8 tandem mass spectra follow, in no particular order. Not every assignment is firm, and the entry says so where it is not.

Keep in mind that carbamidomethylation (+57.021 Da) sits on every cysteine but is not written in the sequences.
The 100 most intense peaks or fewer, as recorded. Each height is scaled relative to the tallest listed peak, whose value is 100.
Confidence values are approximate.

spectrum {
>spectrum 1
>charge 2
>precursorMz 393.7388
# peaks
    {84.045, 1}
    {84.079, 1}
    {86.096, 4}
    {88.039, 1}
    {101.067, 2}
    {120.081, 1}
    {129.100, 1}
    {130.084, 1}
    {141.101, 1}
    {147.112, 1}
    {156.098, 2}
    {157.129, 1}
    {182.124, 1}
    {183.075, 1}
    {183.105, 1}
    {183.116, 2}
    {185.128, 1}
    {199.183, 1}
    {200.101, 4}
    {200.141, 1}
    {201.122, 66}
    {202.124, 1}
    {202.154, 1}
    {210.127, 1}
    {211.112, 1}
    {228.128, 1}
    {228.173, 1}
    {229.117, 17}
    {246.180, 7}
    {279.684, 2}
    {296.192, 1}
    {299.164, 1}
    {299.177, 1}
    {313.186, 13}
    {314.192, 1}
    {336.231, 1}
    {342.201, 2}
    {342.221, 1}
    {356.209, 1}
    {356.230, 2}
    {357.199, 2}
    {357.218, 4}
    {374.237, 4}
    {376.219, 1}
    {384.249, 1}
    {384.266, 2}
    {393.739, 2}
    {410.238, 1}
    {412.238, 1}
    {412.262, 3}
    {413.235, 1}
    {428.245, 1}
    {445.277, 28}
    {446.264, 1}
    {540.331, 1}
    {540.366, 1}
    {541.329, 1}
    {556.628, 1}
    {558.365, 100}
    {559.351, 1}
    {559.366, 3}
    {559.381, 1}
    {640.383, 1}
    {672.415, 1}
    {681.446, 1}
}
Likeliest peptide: DILAQVK
Confidence in the match: highly likely, 85%
Mods: none | Molecular formula: C35H63N9O11
Matched peaks: 558.365 = y(5); 201.122 = a(2); 445.277 = y(4); 229.117 = b(2); 313.186 = internal LAQ; 246.180 = y(2); 374.237 = y(3); 86.096 = Imm-L/I; 200.101 = internal AQ; 559.366 = y(5) isotope; 356.230 = y(3)-H2O; 393.739 = p 2+; 279.684 = y(5) 2+; 342.201 = b(3); 185.128 = internal LA; 147.112 = y(1); 202.124 = a(2) isotope; 130.084 = y(1)-NH3; 84.045 = Imm-Q-NH3; 88.039 = a(1); 428.245 = y(4)-NH3; 314.192 = internal LAQ isotope; 541.329 = y(5)-NH3; 84.079 = Imm-K-NH3; 413.235 = b(4)

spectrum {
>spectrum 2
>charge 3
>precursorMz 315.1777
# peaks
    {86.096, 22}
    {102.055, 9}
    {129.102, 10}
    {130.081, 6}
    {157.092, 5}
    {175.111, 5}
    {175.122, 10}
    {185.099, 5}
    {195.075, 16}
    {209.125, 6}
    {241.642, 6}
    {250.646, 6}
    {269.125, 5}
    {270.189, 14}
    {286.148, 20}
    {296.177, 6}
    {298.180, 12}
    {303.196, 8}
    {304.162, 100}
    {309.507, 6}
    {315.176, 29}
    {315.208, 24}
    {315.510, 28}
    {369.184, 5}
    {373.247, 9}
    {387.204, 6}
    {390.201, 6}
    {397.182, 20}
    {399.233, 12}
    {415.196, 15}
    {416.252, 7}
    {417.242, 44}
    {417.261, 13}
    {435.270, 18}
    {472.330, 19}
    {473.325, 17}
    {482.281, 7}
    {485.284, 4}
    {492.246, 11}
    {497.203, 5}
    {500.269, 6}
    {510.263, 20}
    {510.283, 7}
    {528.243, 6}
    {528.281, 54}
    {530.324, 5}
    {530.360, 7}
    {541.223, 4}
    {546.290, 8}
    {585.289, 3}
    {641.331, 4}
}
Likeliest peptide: unknown

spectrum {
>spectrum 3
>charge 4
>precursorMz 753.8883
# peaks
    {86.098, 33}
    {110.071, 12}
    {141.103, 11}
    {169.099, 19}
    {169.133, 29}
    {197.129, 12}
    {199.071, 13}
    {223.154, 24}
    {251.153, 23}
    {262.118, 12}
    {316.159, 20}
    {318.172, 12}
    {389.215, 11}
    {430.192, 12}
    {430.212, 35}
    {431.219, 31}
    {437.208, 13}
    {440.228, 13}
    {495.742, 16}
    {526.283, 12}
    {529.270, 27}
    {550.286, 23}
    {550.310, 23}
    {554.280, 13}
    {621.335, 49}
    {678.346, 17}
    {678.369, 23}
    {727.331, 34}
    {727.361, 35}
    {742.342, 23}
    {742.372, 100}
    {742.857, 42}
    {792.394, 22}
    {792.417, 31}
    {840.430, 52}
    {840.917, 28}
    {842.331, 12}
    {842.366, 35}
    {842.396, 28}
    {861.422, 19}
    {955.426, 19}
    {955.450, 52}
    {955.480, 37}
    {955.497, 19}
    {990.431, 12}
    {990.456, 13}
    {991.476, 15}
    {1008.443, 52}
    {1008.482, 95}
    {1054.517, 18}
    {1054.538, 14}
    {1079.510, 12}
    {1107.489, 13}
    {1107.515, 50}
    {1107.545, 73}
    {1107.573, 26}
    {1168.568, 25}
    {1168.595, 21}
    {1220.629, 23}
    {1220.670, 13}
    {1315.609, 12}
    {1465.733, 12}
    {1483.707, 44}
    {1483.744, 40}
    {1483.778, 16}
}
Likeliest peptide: not identified

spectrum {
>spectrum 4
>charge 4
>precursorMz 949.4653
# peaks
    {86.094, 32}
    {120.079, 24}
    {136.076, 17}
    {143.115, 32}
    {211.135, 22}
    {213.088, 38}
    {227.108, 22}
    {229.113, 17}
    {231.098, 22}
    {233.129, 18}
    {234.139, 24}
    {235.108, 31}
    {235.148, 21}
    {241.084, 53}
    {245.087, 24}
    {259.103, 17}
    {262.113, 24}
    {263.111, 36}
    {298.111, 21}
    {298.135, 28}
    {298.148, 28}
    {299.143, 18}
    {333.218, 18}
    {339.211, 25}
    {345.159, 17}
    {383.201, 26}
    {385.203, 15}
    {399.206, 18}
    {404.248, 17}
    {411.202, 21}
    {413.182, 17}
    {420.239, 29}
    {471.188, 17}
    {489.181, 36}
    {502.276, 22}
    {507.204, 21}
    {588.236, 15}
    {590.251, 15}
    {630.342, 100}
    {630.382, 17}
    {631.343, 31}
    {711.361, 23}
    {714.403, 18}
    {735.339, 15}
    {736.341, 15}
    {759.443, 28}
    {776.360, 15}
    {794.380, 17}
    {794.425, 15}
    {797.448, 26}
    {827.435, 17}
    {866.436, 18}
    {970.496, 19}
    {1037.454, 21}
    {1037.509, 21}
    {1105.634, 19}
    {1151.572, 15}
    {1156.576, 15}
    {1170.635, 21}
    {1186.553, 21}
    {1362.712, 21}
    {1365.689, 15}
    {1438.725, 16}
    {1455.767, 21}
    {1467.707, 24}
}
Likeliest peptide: no reliable match

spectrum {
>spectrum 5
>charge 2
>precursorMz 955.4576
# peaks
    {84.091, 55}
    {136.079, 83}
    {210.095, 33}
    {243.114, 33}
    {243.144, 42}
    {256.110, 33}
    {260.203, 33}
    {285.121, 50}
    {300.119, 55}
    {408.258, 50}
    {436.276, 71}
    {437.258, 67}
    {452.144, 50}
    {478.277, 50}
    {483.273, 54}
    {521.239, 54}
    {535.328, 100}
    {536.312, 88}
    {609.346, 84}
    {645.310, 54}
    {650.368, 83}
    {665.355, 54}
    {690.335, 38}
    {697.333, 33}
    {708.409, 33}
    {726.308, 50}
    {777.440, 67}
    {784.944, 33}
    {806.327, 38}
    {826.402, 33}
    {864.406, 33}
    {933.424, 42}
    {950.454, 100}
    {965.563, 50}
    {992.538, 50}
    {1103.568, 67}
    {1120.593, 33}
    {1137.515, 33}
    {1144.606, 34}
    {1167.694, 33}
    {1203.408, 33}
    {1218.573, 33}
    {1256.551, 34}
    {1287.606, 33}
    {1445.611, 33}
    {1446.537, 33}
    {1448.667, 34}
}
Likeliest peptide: no peptide assigned

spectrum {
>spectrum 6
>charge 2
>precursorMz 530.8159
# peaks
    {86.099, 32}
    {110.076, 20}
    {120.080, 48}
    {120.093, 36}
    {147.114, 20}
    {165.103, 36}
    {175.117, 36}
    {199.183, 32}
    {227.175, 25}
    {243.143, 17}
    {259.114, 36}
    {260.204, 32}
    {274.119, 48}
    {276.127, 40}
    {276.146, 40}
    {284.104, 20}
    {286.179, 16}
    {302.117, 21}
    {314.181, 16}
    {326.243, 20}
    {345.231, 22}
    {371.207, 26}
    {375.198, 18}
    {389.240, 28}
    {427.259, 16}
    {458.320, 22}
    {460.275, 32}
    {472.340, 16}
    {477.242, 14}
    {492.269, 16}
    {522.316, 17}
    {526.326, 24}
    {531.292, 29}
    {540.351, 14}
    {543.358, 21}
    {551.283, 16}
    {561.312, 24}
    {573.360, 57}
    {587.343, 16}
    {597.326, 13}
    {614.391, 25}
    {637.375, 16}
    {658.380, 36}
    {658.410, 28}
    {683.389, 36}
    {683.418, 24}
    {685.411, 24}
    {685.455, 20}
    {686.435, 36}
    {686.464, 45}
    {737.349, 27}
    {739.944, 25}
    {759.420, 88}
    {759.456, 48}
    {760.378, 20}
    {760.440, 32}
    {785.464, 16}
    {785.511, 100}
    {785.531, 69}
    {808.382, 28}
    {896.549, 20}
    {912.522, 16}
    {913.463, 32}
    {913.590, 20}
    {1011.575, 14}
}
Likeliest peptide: not identified

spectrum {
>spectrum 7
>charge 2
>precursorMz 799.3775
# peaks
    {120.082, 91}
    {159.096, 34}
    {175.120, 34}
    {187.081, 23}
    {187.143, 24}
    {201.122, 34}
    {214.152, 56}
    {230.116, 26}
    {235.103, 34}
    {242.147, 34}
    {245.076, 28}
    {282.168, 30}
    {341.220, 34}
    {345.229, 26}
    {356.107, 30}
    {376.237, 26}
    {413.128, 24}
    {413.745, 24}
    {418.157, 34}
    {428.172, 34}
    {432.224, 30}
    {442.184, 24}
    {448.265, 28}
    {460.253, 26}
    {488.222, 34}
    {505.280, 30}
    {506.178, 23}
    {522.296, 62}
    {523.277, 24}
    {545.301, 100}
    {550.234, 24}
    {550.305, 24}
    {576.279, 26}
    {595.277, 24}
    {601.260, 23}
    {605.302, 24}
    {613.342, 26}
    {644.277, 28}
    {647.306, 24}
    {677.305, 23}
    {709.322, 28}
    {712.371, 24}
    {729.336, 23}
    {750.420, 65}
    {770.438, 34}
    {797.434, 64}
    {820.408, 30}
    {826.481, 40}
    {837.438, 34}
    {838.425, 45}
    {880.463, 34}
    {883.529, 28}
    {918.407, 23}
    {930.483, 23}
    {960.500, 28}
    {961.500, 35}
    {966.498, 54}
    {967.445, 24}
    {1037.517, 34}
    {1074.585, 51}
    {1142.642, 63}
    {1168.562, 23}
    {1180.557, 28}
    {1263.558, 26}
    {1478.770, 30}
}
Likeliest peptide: none found

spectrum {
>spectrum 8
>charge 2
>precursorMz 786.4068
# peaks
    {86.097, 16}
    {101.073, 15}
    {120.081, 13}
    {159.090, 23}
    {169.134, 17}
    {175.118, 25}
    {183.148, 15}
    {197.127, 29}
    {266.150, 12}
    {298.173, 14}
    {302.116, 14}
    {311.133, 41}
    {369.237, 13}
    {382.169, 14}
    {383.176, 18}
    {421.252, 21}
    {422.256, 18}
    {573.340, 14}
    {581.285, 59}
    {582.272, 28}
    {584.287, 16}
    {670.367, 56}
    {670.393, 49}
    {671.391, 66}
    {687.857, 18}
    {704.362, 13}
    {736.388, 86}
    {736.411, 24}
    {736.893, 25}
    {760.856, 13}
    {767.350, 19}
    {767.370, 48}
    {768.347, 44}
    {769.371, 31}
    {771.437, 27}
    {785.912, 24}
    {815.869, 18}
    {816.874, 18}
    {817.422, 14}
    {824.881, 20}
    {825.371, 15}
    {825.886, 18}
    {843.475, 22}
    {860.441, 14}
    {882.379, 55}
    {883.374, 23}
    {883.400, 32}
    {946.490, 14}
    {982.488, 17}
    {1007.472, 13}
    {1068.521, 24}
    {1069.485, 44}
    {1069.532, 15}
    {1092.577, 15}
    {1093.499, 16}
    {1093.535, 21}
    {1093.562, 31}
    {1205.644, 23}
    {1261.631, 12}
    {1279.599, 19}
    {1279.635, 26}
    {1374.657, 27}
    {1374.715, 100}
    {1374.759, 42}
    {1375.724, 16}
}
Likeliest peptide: unknown

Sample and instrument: Derived from Homo sapiens. Shotgun proteome profiling of a human induced pluripotent stem cell line using a long monolithic silica C18 column without prefractionation. Replicate injections were measured to build a protein database; no experimental comparison is designed. Tryptic peptides from 4 µg cell lysate, injected onto 2 m monolithic silica C18 capillary column (100 µm i.d.), 8 h gradient at 500 nL/min, TripleTOF 5600. Proteins were subjected to digestion with trypsin. These spectra were measured on TripleTOF 5600.